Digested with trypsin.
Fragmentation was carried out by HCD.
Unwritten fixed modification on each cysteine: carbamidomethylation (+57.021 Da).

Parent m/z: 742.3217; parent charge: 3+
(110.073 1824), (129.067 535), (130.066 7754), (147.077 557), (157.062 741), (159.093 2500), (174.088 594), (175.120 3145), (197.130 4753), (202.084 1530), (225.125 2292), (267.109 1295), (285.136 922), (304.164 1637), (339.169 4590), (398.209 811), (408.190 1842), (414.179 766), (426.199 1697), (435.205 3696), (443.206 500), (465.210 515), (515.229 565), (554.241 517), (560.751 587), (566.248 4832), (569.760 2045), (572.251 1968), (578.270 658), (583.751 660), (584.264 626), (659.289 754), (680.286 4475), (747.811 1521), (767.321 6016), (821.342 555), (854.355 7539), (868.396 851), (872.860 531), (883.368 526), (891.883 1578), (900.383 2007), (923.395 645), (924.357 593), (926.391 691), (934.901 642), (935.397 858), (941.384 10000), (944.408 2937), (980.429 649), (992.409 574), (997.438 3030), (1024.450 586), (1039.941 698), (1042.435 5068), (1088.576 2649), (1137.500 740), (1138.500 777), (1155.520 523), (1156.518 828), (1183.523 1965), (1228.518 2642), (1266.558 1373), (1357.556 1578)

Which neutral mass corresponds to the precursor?
Using (m/z − 1.00728) × 3, the mass is 2223.943 Da.

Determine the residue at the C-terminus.
R (arginine).

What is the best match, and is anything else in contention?
- (-17.03)-QLNSGTFHEWTSSSNMMER, near certain

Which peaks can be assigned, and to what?
imm(H) = 110.073; imm(W) = 159.093; NS-CO internal = 174.088; y1 = 175.120; a2 = 197.130; NS internal = 202.084; b2 = 225.125; HE internal = 267.109; FH internal = 285.136; y2 = 304.164; b3 = 339.169; b4-H2O = 408.190; FHE internal = 414.179; b4 = 426.199; y3 = 435.205; GTFH internal = 443.206; b5-H2O = 465.210; TFHE internal = 515.229; HEWT internal = 554.241; y4 = 566.248; b10-NH3^2 = 583.751; b6 = 584.264; y5 = 680.286; y12^2 = 747.811; y6 = 767.321; y13^2 = 821.342; y7 = 854.355; b8 = 868.396; y15^2 = 900.383; y8-NH3 = 924.357; y16-H2O^2 = 934.901; y16-NH3^2 = 935.397; y8 = 941.384; b9-NH3 = 980.429; y17-NH3^2 = 992.409; b9 = 997.438; y9 = 1042.435; a10 = 1155.520; b10 = 1183.523; y10 = 1228.518; b11-H2O = 1266.558; y11 = 1357.556

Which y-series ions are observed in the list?
y1, y2, y3, y4, y5, y6, y7, y8, y9, y10, y11, y12, y13 and y15.

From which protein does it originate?
Serpin B11 (SERPINB11, Q96P15), residues 262 to 280.

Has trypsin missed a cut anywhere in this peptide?
No missed cleavages.